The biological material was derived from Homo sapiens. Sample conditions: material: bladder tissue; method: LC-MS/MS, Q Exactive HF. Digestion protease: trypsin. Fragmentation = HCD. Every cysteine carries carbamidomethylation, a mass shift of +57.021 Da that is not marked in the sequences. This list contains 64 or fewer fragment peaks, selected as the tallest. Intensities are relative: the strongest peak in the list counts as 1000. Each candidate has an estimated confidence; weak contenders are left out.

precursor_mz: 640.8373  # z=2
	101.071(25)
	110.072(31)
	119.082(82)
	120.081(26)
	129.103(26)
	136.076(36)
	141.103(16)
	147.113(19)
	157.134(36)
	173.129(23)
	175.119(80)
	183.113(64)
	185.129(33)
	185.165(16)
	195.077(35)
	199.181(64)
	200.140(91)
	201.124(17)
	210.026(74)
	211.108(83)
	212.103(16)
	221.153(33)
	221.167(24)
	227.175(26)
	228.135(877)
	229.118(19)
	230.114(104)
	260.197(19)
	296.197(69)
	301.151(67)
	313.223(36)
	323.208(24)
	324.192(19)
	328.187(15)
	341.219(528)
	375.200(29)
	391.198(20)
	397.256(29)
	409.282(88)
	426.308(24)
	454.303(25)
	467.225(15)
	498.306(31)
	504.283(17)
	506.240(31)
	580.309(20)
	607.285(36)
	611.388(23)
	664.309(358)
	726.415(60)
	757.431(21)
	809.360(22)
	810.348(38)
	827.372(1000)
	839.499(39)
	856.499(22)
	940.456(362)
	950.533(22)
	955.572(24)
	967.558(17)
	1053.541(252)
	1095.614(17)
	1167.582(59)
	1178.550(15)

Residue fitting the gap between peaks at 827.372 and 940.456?
A difference of 113.084 is observed; it matches leucine or isoleucine (L/I), residue mass 113.084.

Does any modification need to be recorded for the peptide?
None.

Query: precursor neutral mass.
1279.660 Da, calculated as (m/z − 1.00728) × 2.

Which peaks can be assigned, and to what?
imm(Y) 136.076, y(1) 175.119, int(LI-CO) 199.181, a(2) 200.140, b(2)-NH3 211.108, int(LI) 227.175, b(2) 228.135, a(3) 313.223, b(3)-H2O 323.208, b(3)-NH3 324.192, b(3) 341.219, y(3) 375.200, a(4) 426.308, b(4) 454.303, int(NLIY) 504.283, y(4) 506.240, y(5) 607.285, y(6) 664.309, b(7)-H2O 757.431, y(7)-H2O 809.360, y(7)-NH3 810.348, y(7) 827.372, y(8) 940.456, y(9) 1053.541, y(10) 1167.582

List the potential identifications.
1. INLIYGTMAER | confident, 99%